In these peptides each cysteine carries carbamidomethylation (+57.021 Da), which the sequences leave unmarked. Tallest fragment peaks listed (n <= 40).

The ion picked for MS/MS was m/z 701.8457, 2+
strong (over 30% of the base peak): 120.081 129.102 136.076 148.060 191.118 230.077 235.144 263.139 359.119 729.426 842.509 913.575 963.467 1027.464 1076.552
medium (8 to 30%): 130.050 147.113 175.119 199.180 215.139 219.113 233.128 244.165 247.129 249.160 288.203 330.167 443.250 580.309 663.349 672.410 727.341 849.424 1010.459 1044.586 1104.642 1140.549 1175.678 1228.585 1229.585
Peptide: VYLNWM(ox)YEIR
Match confidence: 0.99
Theoretical neutral mass: 1401.6751 Da; Precursor error: +1.2 ppm; Residues whose order the peaks leave open: V1-Y2, N4-W5, Y7-E8
Annotation: 136.076 = imm Y, 175.119 = y1, 235.144 = a2, 263.139 = b2, 288.203 = y2, 580.309 = y4, 663.349 = y5-64, 727.341 = y5, 849.424 = y6-64, 963.467 = y7-64, 1027.464 = y7, 1076.552 = y8-64, 1140.549 = y8

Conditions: Biological source: Fervidobacterium pennivorans DSM 9078. Sample conditions: strain: DSM 9078; genome: CP003260. Protein cleavage by trypsin. MS instrument: Orbitrap Exploris 480.